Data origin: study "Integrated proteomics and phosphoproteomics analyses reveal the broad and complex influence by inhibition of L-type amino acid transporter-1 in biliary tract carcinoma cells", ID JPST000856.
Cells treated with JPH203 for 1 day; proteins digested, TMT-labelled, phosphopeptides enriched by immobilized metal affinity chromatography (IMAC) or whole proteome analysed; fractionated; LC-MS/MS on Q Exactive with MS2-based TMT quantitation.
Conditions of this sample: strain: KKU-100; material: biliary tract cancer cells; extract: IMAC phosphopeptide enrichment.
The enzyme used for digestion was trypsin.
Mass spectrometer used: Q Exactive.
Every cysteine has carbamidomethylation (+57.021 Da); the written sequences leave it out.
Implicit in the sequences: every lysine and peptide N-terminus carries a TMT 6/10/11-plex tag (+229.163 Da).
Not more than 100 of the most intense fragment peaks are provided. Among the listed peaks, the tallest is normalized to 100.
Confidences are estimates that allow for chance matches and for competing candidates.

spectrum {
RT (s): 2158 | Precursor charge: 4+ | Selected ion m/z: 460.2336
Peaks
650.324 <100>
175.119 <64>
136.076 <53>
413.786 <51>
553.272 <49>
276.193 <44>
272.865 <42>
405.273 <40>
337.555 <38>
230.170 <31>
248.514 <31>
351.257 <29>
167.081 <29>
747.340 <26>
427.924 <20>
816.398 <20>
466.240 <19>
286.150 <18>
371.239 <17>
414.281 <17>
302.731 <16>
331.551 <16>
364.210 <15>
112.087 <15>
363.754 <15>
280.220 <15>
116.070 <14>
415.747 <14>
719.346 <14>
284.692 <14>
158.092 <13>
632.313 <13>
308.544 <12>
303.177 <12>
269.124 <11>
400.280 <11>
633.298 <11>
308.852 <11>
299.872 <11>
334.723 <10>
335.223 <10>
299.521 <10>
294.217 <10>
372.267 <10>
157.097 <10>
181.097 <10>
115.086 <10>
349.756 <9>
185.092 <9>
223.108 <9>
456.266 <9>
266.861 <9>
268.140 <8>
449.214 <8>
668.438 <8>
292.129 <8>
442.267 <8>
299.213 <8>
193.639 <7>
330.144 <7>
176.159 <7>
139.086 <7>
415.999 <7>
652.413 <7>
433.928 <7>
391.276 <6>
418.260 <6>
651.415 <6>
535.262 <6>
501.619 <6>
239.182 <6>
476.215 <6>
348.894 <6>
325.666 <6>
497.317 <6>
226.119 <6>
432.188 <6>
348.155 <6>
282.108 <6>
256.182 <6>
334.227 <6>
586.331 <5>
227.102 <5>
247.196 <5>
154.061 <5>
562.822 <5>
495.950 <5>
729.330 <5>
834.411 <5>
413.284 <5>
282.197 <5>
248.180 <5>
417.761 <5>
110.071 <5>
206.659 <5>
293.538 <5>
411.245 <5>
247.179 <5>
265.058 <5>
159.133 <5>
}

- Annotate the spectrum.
  immonium R-NH3 (112.087); immonium Y (136.076); y1-NH3 (158.092); y1 (175.119); cleaved tag (230.170); b2³⁺ (248.514); y2-NH3 (286.150); b1²⁺ (294.217); y2 (303.177); b3³⁺ (308.852); y5²⁺ (325.666); int. PSY-H2O (330.144); int. PSY (348.155); b2-NH3²⁺ (363.754); b2²⁺ (372.267); b3-H3PO4²⁺ (413.786); y3-NH3 (449.214); y3 (466.240); int. PSYQ (476.215); y4-H2O (535.262); y4 (553.272); y5-H2O (632.313); y5-NH3 (633.298); y5 (650.324); y6-H3PO4 (719.346); y7-H3PO4 (816.398)

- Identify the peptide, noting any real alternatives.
  1. KRT[Phospho]PS[Phospho]PSYQR | 99%

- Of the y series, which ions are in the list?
  y1, y2, y3, y4 and y5.

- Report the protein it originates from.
  Zinc finger CCCH domain-containing protein 13 (ZC3H13, Q5T200), residues 352 to 361.